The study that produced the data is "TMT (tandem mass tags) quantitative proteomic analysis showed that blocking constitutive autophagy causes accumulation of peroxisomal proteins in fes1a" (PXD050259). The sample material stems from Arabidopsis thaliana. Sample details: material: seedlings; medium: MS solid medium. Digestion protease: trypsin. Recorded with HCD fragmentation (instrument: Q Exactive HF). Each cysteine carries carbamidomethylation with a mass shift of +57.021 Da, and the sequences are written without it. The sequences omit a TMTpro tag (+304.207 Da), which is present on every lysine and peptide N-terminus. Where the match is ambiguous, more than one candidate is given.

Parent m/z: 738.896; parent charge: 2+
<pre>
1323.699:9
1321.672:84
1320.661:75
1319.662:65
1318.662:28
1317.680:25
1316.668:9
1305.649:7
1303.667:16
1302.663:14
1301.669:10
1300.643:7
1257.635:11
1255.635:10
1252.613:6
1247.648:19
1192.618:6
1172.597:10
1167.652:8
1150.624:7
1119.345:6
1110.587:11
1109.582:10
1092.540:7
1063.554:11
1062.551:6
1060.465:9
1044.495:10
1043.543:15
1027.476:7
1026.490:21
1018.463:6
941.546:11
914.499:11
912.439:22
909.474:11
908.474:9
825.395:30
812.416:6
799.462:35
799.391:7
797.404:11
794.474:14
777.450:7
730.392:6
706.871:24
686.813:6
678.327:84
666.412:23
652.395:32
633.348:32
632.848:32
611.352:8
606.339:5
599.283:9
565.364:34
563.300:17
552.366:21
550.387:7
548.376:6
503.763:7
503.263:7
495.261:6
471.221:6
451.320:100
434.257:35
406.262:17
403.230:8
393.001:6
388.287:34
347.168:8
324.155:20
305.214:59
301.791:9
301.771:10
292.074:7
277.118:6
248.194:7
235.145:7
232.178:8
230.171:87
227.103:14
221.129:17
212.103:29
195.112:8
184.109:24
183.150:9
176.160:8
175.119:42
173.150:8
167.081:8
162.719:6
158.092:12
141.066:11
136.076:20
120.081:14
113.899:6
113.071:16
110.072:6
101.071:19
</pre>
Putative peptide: EEDFSNK, confident
Monoisotopic mass: 1475.7753 Da
Cleavages seen: 6 of 6
Neutral mass: 1475.777 Da
Residues whose order the peaks leave open: none
What each peak is: [(120.08, "imm. F"), (305.21, "cleaved tag"), (406.26, "a1"), (434.26, "b1"), (451.32, "y1"), (563.30, "b2"), (565.36, "y2"), (652.40, "y3"), (678.33, "b3"), (797.40, "a4"), (799.46, "y4"), (825.40, "b4"), (914.50, "y5"), (1043.54, "y6")]